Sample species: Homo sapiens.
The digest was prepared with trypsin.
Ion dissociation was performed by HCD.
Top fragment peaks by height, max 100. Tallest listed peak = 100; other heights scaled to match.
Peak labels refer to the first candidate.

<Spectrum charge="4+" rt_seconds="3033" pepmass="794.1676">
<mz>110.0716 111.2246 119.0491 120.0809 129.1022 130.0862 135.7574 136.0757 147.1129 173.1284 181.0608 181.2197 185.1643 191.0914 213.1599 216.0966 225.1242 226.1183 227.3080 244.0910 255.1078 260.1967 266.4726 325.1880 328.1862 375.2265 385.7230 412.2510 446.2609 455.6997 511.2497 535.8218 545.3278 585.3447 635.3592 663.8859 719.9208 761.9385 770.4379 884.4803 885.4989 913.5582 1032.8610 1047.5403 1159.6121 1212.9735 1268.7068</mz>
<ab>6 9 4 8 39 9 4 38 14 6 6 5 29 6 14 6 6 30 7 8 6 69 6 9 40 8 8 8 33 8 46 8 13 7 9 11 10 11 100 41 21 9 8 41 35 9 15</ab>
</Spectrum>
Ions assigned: 147.1129 = y1 +K; 260.1967 = y2 +L; 375.2265 = y3 +D; 446.2609 = y4 +A; 545.3278 = y5 +V; 770.4379 = y7 +PQ; 385.7230 = y7++; 884.4803 = y8 +N; 1047.5403 = y9 +Y; 635.3592 = b11++; 129.1022 = y1-H2O; 130.0862 = y1-NH3; 328.1862 = y6-H2O++; 185.1643 = internal LV-CO; 213.1599 = internal LV; 216.0966 = internal SQ; 226.1183 = internal PQ; 244.0910 = internal NE; 325.1880 = internal PQV; 511.2497 = internal PQVAD; 136.0757 = immonium Y
Leading candidate: M(ox)PEAEKRKLVAGLTANEGSQYNPQVADLK (90%)
Mods: oxidation on M1
Mass error: +7.1 ppm
From protein: Peroxisome proliferator-activated receptor delta (PPARD, Q03181)
Species: Homo sapiens
Observed mass: 3172.641 Da
Residues whose order the peaks leave open: M1-A11, G12-Q20, P23-Q24